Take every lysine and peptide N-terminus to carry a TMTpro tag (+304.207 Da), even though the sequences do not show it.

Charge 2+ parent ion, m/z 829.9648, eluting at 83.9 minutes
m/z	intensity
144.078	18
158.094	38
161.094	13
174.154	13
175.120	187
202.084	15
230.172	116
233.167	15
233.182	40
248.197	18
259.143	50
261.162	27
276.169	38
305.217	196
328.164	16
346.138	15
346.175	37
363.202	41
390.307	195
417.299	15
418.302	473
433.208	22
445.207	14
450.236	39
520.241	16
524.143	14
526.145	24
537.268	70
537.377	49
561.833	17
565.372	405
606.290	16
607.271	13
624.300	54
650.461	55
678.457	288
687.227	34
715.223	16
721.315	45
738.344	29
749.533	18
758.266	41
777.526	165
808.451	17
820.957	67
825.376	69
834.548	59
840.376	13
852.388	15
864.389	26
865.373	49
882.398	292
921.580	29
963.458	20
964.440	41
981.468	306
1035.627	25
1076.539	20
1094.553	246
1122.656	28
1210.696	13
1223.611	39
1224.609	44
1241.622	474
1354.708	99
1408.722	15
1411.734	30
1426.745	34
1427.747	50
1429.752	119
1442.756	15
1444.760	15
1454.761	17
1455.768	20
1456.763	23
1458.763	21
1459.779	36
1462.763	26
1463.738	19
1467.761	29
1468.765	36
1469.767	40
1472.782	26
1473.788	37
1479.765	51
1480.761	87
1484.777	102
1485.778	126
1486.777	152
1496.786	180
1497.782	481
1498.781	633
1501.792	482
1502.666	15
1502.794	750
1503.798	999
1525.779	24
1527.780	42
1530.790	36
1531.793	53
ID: LFIVGSNSSSSTR
Conf.: 99%
Mass error: +11.5 ppm
Matched intensity: 45%
Cleavages seen: 12 of 12
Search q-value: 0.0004
Source protein: Glutamate--cysteine ligase regulatory subunit (Gclm, O09172)
Residues: 95-107
Organism: Mus musculus
Order not fixed by the main ion series: none
Assigned peaks: 158.094 is y1-NH3, 175.120 is y1, 202.084 is internal-SN, 233.167 is internal-FI-CO, 259.143 is y2-NH3, 261.162 is internal-FI, 276.169 is y2, 305.217 is tag ion, 346.138 is internal-GSNS, 346.175 is y3-NH3, 363.202 is y3, 390.307 is a1, 418.302 is b1, 433.208 is y4-NH3, 450.236 is y4, 520.241 is y5-NH3, 537.268 is y5, 537.377 is a2, 565.372 is b2, 606.290 is y6-H2O, 607.271 is y6-NH3, 624.300 is y6, 650.461 is a3, 678.457 is b3, 721.315 is y7-NH3, 738.344 is y7, 749.533 is a4, 777.526 is b4, 820.957 is precursor-H2O 2+, 825.376 is y8, 834.548 is b5, 864.389 is y9-H2O, 865.373 is y9-NH3, 882.398 is y9, 921.580 is b6, 963.458 is y10-H2O, 964.440 is y10-NH3, 981.468 is y10, 1035.627 is b7, 1076.539 is y11-H2O, 1094.553 is y11, 1122.656 is b8, 1223.611 is y12-H2O, 1224.609 is y12-H2O iso1, 1241.622 is y12

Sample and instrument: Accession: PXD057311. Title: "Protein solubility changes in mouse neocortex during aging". The sample was prepared from Mus musculus. Sample details: run type: fraction series; material: neocortex; fraction: basic pH fraction 30. The proteins had been digested by trypsin. Which instrument and fragmentation? Orbitrap Exploris 480 and HCD.